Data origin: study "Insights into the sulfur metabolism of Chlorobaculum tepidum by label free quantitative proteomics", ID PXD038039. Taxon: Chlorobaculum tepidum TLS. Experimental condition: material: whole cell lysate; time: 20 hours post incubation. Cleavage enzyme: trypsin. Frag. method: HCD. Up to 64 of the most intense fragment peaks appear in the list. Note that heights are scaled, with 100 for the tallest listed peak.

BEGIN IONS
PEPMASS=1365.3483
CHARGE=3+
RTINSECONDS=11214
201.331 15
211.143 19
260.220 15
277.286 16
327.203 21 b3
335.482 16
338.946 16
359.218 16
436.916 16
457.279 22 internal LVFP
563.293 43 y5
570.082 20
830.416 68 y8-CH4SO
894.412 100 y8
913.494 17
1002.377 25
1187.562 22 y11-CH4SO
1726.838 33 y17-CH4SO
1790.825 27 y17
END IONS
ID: NLVQENTLTVNDLVFPLFVM(ox)PGTNAVEEVPSM(ox)PGSFR
ID confidence: 0.60
Neutral mass: 4093.023 Da